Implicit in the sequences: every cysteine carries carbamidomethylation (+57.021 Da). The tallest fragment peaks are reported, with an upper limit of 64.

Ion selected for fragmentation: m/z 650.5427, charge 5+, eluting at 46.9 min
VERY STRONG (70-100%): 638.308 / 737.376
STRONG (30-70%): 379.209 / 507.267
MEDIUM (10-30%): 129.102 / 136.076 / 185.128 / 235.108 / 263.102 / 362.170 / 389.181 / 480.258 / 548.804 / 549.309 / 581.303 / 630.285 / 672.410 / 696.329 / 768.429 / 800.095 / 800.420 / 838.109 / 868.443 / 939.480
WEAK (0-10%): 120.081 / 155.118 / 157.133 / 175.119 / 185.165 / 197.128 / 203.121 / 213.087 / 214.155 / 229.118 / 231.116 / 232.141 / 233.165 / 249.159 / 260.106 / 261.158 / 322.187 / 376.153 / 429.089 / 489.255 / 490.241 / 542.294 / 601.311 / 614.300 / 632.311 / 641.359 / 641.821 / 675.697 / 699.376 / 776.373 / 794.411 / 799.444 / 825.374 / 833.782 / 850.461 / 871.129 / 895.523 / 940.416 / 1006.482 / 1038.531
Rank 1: GRVTQASVKNFQIVHKNDPDYIVMQFGR picked at isotope +1 0.90
Molecular formula: C144H227N43O41S; Matched intensity: 48%; Cleavages seen: 8 of 27; Taxon: Homo sapiens; Order not shown by the fragments: G1-V8, K9-Y21
Explained peaks: [(175.119, "y1"), (232.141, "y2"), (379.209, "y3"), (507.267, "y4"), (638.308, "y5"), (737.376, "y6"), (850.461, "y7"), (799.444, "b8"), (489.255, "y4-H2O"), (490.241, "y4-NH3"), (203.121, "int. VM-CO"), (213.087, "int. DP"), (231.116, "int. VM"), (260.106, "int. MQ"), (376.153, "int. PDY"), (120.081, "imm(F)"), (136.076, "imm(Y)")]

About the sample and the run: The sample was prepared from Homo sapiens. The protein sample was treated with trypsin for digestion. Dissociation method: HCD.